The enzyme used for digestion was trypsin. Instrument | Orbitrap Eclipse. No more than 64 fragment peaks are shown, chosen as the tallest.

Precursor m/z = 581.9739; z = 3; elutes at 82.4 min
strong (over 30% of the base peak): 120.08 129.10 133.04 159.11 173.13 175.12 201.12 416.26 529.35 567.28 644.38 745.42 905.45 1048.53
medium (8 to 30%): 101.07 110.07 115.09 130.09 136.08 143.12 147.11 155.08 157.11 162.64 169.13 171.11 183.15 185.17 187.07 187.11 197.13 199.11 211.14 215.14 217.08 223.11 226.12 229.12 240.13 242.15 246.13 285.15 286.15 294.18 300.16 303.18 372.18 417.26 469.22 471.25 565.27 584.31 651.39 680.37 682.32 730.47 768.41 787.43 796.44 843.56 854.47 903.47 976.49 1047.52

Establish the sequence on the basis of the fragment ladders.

Precursor m/z 581.9739 at 3+ works out to 1742.900 Da neutral mass.

The y series is read from the C-terminus and starts from water plus a proton (19.018):
y1 175.12: +156.10 = R
y2 303.18: +128.06 = Q
y3 416.26: +113.08 = L/I
y4 529.35: +113.09 = L/I
y5 644.38: +115.03 = D
y6 745.42: +101.04 = T
y7 905.45: +160.03 = C(+57.02)
y8 976.49: +71.04 = A
y9 1047.52: +71.03 = A
From the final y ion to the whole peptide (MH+): 696.39 = a gap of unknown composition

b ladder (N-terminus first), start = proton (1.007):
b2 171.11: +170.10 = perhaps A + V, or G + L/I (order unknown)
b3 300.16: +129.05 = E
b? 584.31: +284.15 = perhaps Q + R (order unknown)

The complement of y 1047.52 lies 113.08 from b 584.31: L/I

Partial sequence: [gap 170.10]E[gap 284.15]LAAC[Carbamidomethyl]TDLLQR. Read L as L or I.

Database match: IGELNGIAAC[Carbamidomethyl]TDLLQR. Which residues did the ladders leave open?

The gap of 170.10 is IG, calculated 170.106.
The gap of 284.15 is LNG, calculated 284.148.
Its calculated mass is 1742.899 Da, and the precursor gives 1742.900.

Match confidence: 0.99
Fragment ions: 101.07 = imm. Q, 133.04 = imm. C(cam), 143.12 = a2, 157.11 = y1-H2O, 171.11 = b2, 175.12 = y1, 242.15 = internal GIA, 285.15 = internal LNG, 286.15 = y2-NH3, 300.16 = b3, 303.18 = y2, 416.26 = y3, 529.35 = y4, 584.31 = b6, 644.38 = y5, 680.37 = b7-NH3, 745.42 = y6, 905.45 = y7, 976.49 = y8, 1047.52 = y9, 1048.53 = y9 isotope